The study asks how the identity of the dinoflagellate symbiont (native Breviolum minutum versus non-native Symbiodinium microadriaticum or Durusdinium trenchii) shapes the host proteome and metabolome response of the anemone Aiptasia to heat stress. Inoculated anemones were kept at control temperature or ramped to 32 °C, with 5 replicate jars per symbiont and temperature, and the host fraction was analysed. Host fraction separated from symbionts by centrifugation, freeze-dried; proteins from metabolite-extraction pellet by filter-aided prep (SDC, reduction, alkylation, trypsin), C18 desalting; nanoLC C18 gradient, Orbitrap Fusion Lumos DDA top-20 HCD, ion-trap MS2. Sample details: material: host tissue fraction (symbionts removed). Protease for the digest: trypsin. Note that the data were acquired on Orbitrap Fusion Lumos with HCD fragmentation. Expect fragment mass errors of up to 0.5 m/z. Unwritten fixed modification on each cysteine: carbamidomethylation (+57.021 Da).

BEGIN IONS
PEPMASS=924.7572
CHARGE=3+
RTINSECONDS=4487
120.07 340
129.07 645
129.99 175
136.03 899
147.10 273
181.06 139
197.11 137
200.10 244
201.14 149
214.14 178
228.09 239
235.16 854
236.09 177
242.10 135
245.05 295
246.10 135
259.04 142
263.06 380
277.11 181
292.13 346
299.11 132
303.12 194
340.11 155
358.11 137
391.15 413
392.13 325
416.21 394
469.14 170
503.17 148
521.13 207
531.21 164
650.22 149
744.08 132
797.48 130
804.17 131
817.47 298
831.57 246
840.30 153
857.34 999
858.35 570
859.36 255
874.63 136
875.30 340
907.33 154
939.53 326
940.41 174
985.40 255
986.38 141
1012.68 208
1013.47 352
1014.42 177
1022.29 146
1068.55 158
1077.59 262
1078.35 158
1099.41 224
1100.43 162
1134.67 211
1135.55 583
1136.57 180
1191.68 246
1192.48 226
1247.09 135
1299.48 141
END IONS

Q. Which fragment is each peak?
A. {"147.10": "y1+", "246.10": "y2+", "303.12": "y3+", "416.21": "y4+", "531.21": "y5+", "857.34": "y8+", "985.40": "y9+", "1099.41": "y10+", "744.08": "y13++", "817.47": "y14++", "875.30": "y15++", "939.53": "y16++", "1077.59": "y18++", "1191.68": "y20++", "263.06": "b2+", "391.15": "b3+", "129.07": "y1-H2O+", "228.09": "y2-H2O+", "840.30": "y8-NH3+", "1068.55": "y18-H2O++", "245.05": "b2-H2O+", "235.16": "a2+", "120.07": "immonium F", "136.03": "immonium Y", "858.35": "y8+ M+1", "986.38": "y9+ M+1", "1100.43": "y10+ M+1"}

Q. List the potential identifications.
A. VYQLDEFEDFEEENKPNDDLGVK (confidence 99%)

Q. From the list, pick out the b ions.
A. b2 and b3.